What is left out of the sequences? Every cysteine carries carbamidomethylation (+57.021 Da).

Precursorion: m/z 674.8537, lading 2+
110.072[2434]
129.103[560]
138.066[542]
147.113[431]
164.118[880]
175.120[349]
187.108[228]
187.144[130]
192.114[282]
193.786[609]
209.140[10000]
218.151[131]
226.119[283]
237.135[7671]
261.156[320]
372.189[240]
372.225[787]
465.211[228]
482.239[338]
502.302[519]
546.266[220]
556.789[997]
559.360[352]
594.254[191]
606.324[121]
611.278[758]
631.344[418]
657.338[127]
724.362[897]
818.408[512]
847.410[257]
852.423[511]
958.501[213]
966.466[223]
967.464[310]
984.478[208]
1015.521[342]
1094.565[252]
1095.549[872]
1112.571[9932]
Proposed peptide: HVPGGGNVQ[Deamidated]IQNK [95%]
Modified residues: deamidation on Q9
Molecular formula: C57H93N19O19
Share of listed intensity explained: 80%
From protein: Microtubule-associated protein 4 (MAP4, P27816)
Location: 1016-1028
Protein's organism: Homo sapiens
Order taken from the database: G5-V8, I10-Q11
Annotated peaks:
- y1, 147.113
- y2, 261.156
- y4, 502.302
- y5, 631.344
- y9, 958.501
- y10, 1015.521
- y11, 1112.571
- y11²⁺, 556.789
- y12²⁺, 606.324
- b2, 237.135
- b9, 847.410
- y1-H2O, 129.103
- y3-NH3, 372.189
- y11-NH3, 1095.549
- a2, 209.140
- int(PGGGNV), 482.239
- imm. H, 110.072

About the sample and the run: The specimen is from Homo sapiens. Sample conditions: material: saliva; clinical group: healthy; fraction: 5. Proteins were cut into peptides with trypsin. Fragment ions were generated by HCD.